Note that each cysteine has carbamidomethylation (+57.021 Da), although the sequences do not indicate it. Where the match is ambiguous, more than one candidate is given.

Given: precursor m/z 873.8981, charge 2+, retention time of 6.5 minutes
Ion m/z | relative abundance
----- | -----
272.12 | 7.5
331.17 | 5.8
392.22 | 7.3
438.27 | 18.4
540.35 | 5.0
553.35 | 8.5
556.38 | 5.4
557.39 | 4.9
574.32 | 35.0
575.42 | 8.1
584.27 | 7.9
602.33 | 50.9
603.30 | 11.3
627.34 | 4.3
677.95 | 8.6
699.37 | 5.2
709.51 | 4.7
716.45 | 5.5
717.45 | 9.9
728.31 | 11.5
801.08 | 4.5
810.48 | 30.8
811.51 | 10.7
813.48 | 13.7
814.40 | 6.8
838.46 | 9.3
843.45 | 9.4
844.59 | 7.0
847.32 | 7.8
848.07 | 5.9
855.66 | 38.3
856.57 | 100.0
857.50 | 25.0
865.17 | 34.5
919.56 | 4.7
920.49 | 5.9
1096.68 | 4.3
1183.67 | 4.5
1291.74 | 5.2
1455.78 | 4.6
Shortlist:
1) QYTGGGSGNDTGVDYKK [99%]
Modified residues: none | Chemical formula: C73H111N21O29 | Calculated monoisotopic mass: 1745.7857 Da | Precursor mass error: -2.3 ppm | Matched intensity: 27% | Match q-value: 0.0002 | Species: Trypanosoma brucei | Measured neutral mass: 1745.782 Da
Ion assignments: 438.27 (y3), 553.35 (y4), 677.95 (y14(2+)), 709.51 (y6), 728.31 (y15(2+)), 810.48 (y7), 811.51 (y7 13C), 865.17 (p-H2O(2+)), 919.56 (b10-H2O), 920.49 (b10-NH3), 1096.68 (y10), 1183.67 (y11), 1291.74 (b14-H2O)

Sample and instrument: The biological source of the sample is Trypanosoma brucei brucei TREU927. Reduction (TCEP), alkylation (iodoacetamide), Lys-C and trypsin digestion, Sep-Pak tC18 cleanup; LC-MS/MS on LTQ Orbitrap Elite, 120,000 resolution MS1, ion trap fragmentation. Sample conditions: strain: TREU927; material: affinity-purified mitoribosomal small subunit assembly intermediate. For digestion, trypsin was used. Spectrometer: LTQ Orbitrap Elite. Fragment m/z values are accurate only to about 0.5.